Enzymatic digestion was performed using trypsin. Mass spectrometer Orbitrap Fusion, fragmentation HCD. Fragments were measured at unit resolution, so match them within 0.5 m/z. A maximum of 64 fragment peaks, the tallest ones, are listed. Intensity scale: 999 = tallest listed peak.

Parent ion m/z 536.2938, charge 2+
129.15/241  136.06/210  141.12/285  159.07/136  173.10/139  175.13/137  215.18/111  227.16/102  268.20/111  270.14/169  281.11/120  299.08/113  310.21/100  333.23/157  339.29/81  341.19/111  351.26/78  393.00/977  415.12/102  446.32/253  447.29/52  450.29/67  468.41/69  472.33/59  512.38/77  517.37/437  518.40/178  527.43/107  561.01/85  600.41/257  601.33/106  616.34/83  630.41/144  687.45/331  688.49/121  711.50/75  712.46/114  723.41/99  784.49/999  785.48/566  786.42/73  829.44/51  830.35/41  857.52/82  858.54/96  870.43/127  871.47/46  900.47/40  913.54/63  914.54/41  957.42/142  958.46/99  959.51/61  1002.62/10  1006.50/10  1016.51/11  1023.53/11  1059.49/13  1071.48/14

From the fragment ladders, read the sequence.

The precursor, m/z 536.2938 with charge state 2+, has neutral mass 1070.573 Da.

y-ion series, C-terminus onward, starting at 19.018 (water plus a proton):
y1 175.13: +156.11 = R
y3 333.23: +158.10 = perhaps A + S, or G + T (order unknown)
y4 446.32: +113.09 = L/I
y5 517.37: +71.05 = A
y6 630.41: +113.04 = L/I
y7 687.45: +57.04 = G
y8 784.49: +97.04 = P
y9 913.54: +129.05 = E
Delta mass, final y ion to intact peptide (MH+): 158.04 = perhaps A + S, or G + T (order unknown)

So far the sequence reads <158.04>EPGLAL<158.10>R, with masses in place of the unread parts. I and L are not distinguished.

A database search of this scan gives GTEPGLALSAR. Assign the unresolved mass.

158.04 = GT (calculated 158.069)
158.10 = SA (calculated 158.069)
Whole peptide: calculated 1070.572 Da, measured 1070.573.

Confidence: 99%
Peak identities: 784.49 is y8; 393.00 is y8^2; 785.48 is y8 isotope; 517.37 is y5; 687.45 is y7; 141.12 is b2-18; 446.32 is y4; 518.40 is y5 isotope; 270.14 is b3-18; 333.23 is y3; 630.41 is y6; 175.13 is y1; 159.07 is b2; 688.49 is y7 isotope; 527.43 is prec-18^2; 711.50 is a8; 913.54 is y9; 447.29 is y4 isotope; 914.54 is y9 isotope